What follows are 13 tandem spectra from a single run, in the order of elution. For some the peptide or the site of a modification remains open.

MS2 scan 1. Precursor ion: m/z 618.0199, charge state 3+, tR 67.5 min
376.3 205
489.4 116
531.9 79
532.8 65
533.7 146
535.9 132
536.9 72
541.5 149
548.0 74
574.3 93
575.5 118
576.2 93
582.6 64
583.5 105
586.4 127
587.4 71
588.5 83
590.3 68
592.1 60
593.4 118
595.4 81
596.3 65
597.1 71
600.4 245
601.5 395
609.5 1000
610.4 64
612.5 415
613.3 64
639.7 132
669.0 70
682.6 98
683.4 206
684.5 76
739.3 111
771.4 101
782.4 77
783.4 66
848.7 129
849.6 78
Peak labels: none made
Putative peptide: not identified

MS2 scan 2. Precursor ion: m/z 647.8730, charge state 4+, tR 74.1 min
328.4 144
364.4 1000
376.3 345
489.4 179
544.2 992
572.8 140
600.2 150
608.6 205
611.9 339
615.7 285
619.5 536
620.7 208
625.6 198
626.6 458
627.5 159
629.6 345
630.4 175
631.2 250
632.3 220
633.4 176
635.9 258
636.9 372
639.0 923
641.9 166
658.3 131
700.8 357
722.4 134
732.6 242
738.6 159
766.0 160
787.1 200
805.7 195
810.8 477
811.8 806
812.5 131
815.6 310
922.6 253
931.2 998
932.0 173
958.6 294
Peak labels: 364.4 is b4^2+, 376.3 is y1, 489.4 is y2, 544.2 is b10^3+, 572.8 is b8^2+, 619.5 is b12^3+, 636.9 is b9^2+, 700.8 is b14^3+, 722.4 is y8^2+, 732.6 is y4, 787.1 is y9^2+, 815.6 is b10^2+, 931.2 is y12^2+, 958.6 is y6
Putative peptide: (tmt)-RIIDNSSEQK(tmt)PENELK(tmt) isolated at M+1
P(correct): 0.99

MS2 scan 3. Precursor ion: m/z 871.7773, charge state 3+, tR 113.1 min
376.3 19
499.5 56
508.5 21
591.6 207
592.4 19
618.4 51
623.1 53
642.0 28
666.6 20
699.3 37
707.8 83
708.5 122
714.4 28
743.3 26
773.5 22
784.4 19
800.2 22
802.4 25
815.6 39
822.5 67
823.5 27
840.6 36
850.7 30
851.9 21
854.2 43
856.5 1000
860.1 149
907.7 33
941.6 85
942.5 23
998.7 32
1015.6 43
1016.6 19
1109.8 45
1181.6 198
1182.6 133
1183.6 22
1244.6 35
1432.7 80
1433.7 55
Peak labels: 376.3 is y1, 591.6 is y9^2+, 618.4 is y4, 623.1 is b11^2+, 642.0 is y10^2+, 707.8 is b13-H2O^2+, 714.4 is b6, 800.2 is y13^2+, 815.6 is b7, 822.5 is y6, 823.5 is y6 M+1, 840.6 is y14-H2O^2+, 941.6 is y16-H2O^2+, 998.7 is b18^2+, 1015.6 is b9, 1016.6 is b9 M+1, 1181.6 is y9, 1182.6 is y9 M+1, 1244.6 is b11, 1432.7 is b13, 1433.7 is b13 M+1
Putative peptide: (tmt)-IGGDAATTVNN(deam)STPDFGFGGQK(tmt)
P(correct): 0.55
Also possible: (tmt)-IGGDAATTVN(deam)NSTPDFGFGGQK(tmt), 0.35

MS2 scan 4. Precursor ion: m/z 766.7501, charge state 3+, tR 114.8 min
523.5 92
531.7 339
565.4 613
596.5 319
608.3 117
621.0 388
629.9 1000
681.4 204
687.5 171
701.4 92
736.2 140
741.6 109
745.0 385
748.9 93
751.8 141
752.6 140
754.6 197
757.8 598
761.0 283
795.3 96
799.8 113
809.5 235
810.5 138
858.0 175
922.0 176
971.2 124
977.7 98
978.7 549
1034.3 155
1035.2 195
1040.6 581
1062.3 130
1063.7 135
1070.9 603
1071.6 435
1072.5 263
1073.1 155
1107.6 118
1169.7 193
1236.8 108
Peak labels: 523.5 is y2, 596.5 is b9^2+, 629.9 is y9^2+, 681.4 is y4, 687.5 is y10^2+, 701.4 is b11^2+, 745.0 is b12^2+, 761.0 is precursor-H2O^3+, 809.5 is b13^2+ or b6-NH3, 858.0 is y14^2+, 922.0 is y15^2+, 978.7 is y16^2+, 1040.6 is b8, 1107.6 is y8
Putative peptide: (tmt)-IIQGQGVDEPLSETGFK(tmt) with a sodium ion in place of a proton (+21.982 Da) (unlocalised)
P(correct): 0.90

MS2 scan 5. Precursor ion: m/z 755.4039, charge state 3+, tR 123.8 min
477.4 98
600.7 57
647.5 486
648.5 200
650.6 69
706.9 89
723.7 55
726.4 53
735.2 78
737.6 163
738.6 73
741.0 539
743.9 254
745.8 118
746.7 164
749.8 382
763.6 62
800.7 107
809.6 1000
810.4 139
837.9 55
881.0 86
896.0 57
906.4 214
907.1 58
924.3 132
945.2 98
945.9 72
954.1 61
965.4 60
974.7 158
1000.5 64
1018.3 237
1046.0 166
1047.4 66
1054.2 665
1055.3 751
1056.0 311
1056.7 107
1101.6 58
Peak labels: 477.4 is y2, 600.7 is y9^2+, 647.5 is y4, 648.5 is y4 M+1, 650.6 is y10^2+, 706.9 is y11^2+, 741.0 is b12^2+, 749.8 is precursor-H2O^3+, 809.6 is b13^2+, 837.9 is b14^2+, 924.3 is y15^2+, 945.2 is b16^2+, 974.7 is y16^2+, 1000.5 is y7, 1101.6 is y8
Putative peptide: (tmt)-STGFETLVVTSEDGITK(tmt), carrying a sodium ion in place of a proton (+21.982 Da) at an undetermined site
P(correct): 0.90

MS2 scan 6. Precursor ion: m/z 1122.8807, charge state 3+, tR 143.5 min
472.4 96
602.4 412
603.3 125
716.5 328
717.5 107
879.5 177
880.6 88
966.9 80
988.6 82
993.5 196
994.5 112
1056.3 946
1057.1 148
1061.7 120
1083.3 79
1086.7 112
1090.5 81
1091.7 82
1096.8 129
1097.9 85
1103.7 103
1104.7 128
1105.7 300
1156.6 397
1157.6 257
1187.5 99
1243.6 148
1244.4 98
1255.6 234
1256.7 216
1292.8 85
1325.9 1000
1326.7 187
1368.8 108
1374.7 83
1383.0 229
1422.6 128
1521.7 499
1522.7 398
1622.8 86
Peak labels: 472.4 is b2, 602.4 is y3, 603.3 is y3 M+1, 716.5 is y4, 717.5 is y4 M+1, 879.5 is y5, 880.6 is y5 M+1, 993.5 is y6, 994.5 is y6 M+1, 1056.3 is b16^2+, 1061.7 is b7, 1086.7 is y16-H2O^2+, 1096.8 is b17-H2O^2+, 1105.7 is b17^2+, 1156.6 is y7, 1157.6 is y7 M+1, 1187.5 is b18^2+, 1255.6 is y8, 1256.7 is y8 M+1, 1325.9 is b20^2+, 1368.8 is y9, 1383.0 is b21^2+, 1422.6 is b10, 1521.7 is b11, 1522.7 is b11 M+1, 1622.8 is b12
Putative peptide: (tmt)-LEPESYLDDMVTC(cam)SQIVYNYNPEK(tmt) isolated at M+1
P(correct): 0.95

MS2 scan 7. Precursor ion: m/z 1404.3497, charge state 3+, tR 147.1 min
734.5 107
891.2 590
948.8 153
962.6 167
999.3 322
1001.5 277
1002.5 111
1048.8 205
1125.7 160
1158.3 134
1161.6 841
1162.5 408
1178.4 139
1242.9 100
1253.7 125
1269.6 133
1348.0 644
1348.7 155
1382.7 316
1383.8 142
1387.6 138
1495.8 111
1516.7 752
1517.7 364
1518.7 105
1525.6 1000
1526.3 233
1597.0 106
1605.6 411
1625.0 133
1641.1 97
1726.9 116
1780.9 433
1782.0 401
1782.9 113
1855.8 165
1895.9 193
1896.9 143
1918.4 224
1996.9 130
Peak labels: 734.5 is y5, 891.2 is y14^2+, 948.8 is y15^2+, 962.6 is y7, 999.3 is y16^2+, 1001.5 is b6, 1002.5 is b6 M+1, 1048.8 is y17^2+, 1125.7 is y8, 1158.3 is b17^2+, 1161.6 is b7, 1162.5 is b7 M+1, 1178.4 is y19^2+, 1242.9 is y20^2+, 1253.7 is y9, 1348.0 is y22^2+, 1382.7 is y10, 1383.8 is y10 M+1, 1387.6 is b9, 1495.8 is y11, 1516.7 is b10, 1517.7 is b10 M+1, 1525.6 is y25^2+, 1597.0 is y12, 1605.6 is y26^2+, 1625.0 is b25^2+, 1641.1 is y27^2+, 1726.9 is b12, 1780.9 is y14, 1782.0 is y14 M+1, 1855.8 is b13, 1895.9 is y15, 1896.9 is y15 M+1, 1918.4 is b31^2+
Putative peptide: (tmt)-WYTSYAC(cam)PEEPLEC(cam)VVTDPSTLEQYDLSSLAK(tmt) isolated at M+1
P(correct): 0.99

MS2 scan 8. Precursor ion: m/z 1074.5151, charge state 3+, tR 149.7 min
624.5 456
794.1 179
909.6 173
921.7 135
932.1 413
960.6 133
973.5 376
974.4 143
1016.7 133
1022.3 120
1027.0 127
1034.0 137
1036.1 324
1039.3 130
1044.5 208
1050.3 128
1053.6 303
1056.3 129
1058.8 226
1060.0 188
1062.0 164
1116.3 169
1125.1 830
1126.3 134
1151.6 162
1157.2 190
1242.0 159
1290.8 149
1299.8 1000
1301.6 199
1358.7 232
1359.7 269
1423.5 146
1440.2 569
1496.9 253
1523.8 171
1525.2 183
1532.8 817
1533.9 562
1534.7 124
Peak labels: 624.5 is y3, 909.6 is b5, 932.1 is b13^2+, 960.6 is b14^2+, 973.5 is y6, 974.4 is y6 M+1, 1027.0 is y16-H2O^2+, 1036.1 is y16^2+, 1116.3 is b17-H2O^2+, 1125.1 is b17^2+, 1151.6 is b7, 1157.2 is y18^2+, 1242.0 is b19^2+, 1290.8 is b20-H2O^2+, 1299.8 is b20^2+, 1301.6 is y20^2+, 1358.7 is y21^2+, 1359.7 is y10, 1440.2 is y22^2+
Putative peptide: (tmt)-IYNC(cam)ELENVAEFEGLTDFSDTFK(tmt), carrying a sodium ion in place of a proton (+21.982 Da) at an undetermined site
P(correct): 0.40

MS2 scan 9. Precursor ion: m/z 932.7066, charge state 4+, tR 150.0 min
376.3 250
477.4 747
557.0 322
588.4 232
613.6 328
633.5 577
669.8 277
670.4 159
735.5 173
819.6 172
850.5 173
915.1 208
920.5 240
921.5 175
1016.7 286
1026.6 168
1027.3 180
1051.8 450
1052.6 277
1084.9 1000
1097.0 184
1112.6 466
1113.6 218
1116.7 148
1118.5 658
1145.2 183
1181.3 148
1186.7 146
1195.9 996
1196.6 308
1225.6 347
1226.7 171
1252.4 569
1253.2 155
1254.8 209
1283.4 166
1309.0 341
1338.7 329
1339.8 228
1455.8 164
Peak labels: 376.3 is y1, 477.4 is y2, 557.0 is b8^2+, 588.4 is b4, 613.6 is b9^2+, 633.5 is y4, 735.5 is b5, 819.6 is y5, 850.5 is b6, 920.5 is y6, 921.5 is y6 M+1, 1016.7 is b16^2+, 1051.8 is b17^2+, 1112.6 is b8, 1113.6 is b8 M+1, 1116.7 is b18^2+, 1145.2 is y18^2+, 1181.3 is b19^2+, 1186.7 is y19-H2O^2+, 1195.9 is y19^2+, 1225.6 is b9, 1226.7 is b9 M+1, 1252.4 is y20^2+, 1254.8 is b20^2+, 1283.4 is b21^2+, 1309.0 is y21^2+, 1338.7 is b10, 1339.8 is b10 M+1
Putative peptide: (tmt)-SGTIFDN(deam)FLITNDEAYAEEFGNETWGVTK(tmt)
P(correct): 0.85

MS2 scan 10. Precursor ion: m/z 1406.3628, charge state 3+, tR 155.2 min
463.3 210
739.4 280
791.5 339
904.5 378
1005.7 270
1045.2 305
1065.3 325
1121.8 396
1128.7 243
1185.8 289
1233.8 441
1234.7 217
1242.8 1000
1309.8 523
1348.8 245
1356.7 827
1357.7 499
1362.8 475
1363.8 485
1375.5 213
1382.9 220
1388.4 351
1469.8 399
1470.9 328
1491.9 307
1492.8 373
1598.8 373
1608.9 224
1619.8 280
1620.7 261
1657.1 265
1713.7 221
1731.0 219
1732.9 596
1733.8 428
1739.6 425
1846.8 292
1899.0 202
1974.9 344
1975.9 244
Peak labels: 463.3 is y2, 739.4 is y4, 791.5 is b5, 904.5 is b6, 1005.7 is b7, 1065.3 is y16^2+, 1121.8 is y17^2+, 1128.7 is y7, 1185.8 is y18^2+, 1233.8 is b9 or y19-H2O^2+, 1242.8 is y19^2+ or y8, 1309.8 is b21^2+, 1356.7 is y9, 1357.7 is y9 M+1, 1362.8 is b10, 1469.8 is y10, 1470.9 is y10 M+1, 1491.9 is b11, 1598.8 is y11, 1608.9 is b26^2+, 1619.8 is b12, 1620.7 is b12 M+1, 1657.1 is y26^2+ or b27-H2O^2+, 1713.7 is y27^2+, 1732.9 is b13, 1733.8 is b13 M+1, 1739.6 is b28^2+, 1846.8 is b14, 1899.0 is y14, 1974.9 is b15, 1975.9 is b15 M+1
Putative peptide: (tmt)-NSC(cam)TVITDLEEQLNQLTEDNAELNNQNFYLSK(tmt) isolated at M+1
P(correct): 0.90
Also possible: (tmt)-NSC(cam)TVITDLEEQLN(deam)QLTEDNAELNNQNFYLSK(tmt), 0.05

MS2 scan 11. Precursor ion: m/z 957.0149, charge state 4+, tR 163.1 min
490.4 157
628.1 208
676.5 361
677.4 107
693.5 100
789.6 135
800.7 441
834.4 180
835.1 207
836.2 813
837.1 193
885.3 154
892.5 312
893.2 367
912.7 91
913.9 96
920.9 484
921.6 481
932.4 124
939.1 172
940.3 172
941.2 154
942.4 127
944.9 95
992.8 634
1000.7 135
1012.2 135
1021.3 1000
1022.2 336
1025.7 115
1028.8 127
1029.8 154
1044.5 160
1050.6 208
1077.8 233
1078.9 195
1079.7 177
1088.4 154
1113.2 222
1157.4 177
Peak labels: 490.4 is y2, 676.5 is y3, 677.4 is y3 M+1, 789.6 is y4, 800.7 is b14^2+, 885.3 is y13^2+, 892.5 is b16^2+, 920.9 is b17^2+ or y14^2+, 992.8 is y16^2+, 1012.2 is y17-H2O^2+, 1021.3 is y17^2+, 1025.7 is b8, 1028.8 is b20^2+, 1044.5 is y6-H2O, 1077.8 is y18^2+, 1113.2 is y19^2+, 1157.4 is b23^2+
Putative peptide: (tmt)-VILNAATLTGAMDVALGSGATGVFTNSSWLWNK(tmt) isolated at M+1
P(correct): 0.75
Also possible: (tmt)-VILNAATLTGAMDVALGSGATGVFTN(deam)SSWLWNK(tmt), 0.05

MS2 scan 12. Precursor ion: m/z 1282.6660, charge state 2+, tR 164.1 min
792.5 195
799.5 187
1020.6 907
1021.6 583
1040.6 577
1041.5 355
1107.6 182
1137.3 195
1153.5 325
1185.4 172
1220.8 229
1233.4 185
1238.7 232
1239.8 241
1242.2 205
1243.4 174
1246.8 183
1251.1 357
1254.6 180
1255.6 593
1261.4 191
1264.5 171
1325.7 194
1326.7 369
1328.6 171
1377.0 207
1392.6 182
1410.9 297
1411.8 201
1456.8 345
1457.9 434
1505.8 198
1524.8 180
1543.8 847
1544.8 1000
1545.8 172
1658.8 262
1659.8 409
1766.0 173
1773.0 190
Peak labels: 792.5 is b5, 799.5 is y7, 1020.6 is b7, 1021.6 is b7 M+1, 1040.6 is y10, 1041.5 is y10 M+1, 1107.6 is b8, 1153.5 is y11, 1220.8 is b9-H2O, 1238.7 is b9, 1254.6 is y12, 1325.7 is y13, 1392.6 is b11-H2O, 1410.9 is b11, 1411.8 is b11 M+1, 1456.8 is y14, 1505.8 is b12-H2O, 1543.8 is y15, 1544.8 is y15 M+1, 1658.8 is y16
Putative peptide: (tmt)-LAAC(cam)FLDSMATLGLAAYGYGIR isolated at M+1
P(correct): 0.90

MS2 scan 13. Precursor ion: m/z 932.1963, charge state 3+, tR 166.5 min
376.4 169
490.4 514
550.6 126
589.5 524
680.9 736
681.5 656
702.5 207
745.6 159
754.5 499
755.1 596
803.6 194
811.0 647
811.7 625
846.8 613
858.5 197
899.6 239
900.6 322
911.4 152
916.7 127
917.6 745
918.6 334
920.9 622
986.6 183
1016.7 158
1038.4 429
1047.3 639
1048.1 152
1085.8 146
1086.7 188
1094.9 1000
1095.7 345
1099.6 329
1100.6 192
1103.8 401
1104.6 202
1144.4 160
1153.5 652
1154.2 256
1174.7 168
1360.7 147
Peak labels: 376.4 is y1, 490.4 is y2, 550.6 is b9^2+, 589.5 is y3, 680.9 is b11^2+, 702.5 is y4, 745.6 is b12-H2O^2+ or b5, 754.5 is b12^2+, 803.6 is y5, 811.0 is b13^2+, 846.8 is b14^2+, 858.5 is b6, 899.6 is y6-H2O, 917.6 is y6, 918.6 is y6 M+1, 986.6 is b8, 1016.7 is y7, 1038.4 is b18-H2O^2+, 1047.3 is b18^2+, 1085.8 is y8-H2O, 1086.7 is y8-NH3, 1094.9 is b19-H2O^2+, 1099.6 is b9, 1100.6 is b9 M+1, 1103.8 is y8 or b19^2+, 1144.4 is b20-H2O^2+, 1153.5 is b20^2+, 1174.7 is y9, 1360.7 is b11
Putative peptide: (tmt)-N(deam)GETLLGAINFFIASVNTLVNK(tmt)
P(correct): 0.85

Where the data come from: Organism: Homo sapiens. Protease: trypsin. Mass spectrometer Orbitrap Fusion Lumos, fragmentation CID. Fragment m/z values are accurate only to about 0.5.